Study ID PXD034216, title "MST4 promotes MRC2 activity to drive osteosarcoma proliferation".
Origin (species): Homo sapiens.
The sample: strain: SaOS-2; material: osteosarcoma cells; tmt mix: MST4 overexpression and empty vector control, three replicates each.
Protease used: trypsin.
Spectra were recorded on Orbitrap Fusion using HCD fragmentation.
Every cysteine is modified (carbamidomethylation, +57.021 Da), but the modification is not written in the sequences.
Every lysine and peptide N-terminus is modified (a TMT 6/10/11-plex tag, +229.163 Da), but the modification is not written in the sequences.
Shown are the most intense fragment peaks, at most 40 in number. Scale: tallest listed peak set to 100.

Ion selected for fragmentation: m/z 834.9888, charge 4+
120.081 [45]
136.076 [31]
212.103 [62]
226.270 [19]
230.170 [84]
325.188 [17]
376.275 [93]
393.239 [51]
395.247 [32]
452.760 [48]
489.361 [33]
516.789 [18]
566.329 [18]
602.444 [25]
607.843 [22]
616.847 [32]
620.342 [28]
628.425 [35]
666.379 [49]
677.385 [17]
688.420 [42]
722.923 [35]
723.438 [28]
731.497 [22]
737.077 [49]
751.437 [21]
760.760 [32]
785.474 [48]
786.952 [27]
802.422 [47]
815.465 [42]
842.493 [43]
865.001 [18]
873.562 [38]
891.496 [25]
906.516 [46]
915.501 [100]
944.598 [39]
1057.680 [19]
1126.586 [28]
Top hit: SKDDQVTVIGAGVTLHEALAAAELLK (confident, 99%)
Modifications: only the fixed ones | Monoisotopic mass: 3335.9273 Da | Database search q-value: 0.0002 | Protein: Transketolase (TKT, P29401) | Location: 498-523 | Measured neutral mass: 3335.926 Da | Residues whose order the peaks leave open: S1-D3, T14-E17, A21-E23
What each peak is:
376.28	y1
230.17	whole tag
666.38	b8++
737.08	b17+++
452.76	b4++
906.52	b14-H2O++
815.47	b12++
944.60	y7
873.56	y6
722.92	b9++
489.36	y2
395.25	b3++
760.76	b18+++
616.85	b7++
786.95	b11++
602.44	y3
607.84	b7-H2O++
751.44	b10++
1057.68	y8
566.33	b6++
516.79	b5++
865.00	b13++